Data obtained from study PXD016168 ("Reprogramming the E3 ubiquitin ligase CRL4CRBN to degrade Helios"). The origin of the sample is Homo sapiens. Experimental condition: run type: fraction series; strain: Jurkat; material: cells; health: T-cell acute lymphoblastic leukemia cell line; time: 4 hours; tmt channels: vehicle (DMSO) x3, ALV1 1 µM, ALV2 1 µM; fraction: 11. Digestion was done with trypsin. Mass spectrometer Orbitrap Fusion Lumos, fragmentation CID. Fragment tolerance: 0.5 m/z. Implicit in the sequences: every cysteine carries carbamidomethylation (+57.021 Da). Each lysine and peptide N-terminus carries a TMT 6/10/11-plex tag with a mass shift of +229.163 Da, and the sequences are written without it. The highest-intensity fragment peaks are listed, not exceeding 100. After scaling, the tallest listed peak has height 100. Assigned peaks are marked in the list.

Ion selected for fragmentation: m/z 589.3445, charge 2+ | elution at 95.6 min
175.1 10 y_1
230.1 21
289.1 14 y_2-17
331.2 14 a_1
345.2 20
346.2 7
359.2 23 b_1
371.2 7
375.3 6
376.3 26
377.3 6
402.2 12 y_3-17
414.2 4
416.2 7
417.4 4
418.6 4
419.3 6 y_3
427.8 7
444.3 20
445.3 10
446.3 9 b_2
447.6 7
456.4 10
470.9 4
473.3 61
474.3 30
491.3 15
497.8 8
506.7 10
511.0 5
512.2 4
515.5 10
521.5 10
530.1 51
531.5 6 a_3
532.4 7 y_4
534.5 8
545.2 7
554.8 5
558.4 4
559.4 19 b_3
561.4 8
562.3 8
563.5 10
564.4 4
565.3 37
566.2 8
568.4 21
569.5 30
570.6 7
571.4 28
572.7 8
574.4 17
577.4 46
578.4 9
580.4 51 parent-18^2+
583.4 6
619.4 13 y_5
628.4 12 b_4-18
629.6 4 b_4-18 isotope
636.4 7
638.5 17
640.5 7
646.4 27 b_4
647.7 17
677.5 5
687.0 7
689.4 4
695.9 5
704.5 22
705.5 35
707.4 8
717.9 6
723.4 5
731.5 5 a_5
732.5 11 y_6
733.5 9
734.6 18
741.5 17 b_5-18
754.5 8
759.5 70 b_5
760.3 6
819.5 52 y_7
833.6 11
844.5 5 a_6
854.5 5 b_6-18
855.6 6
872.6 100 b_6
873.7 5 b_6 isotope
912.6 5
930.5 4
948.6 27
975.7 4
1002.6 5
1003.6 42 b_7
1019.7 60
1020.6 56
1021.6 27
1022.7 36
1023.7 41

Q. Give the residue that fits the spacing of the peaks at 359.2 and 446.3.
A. Peak-to-peak difference 87.1; matches serine (S), residue mass 87.0.

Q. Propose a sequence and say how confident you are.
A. ESISLLMR
Probability: 99%

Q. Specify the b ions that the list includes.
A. b1, b2, b3, b4, b5, b6 and b7.

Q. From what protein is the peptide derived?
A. Nck-associated protein 1-like (NCKAP1L, P55160), residues 1083 to 1090.

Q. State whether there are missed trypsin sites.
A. There are none.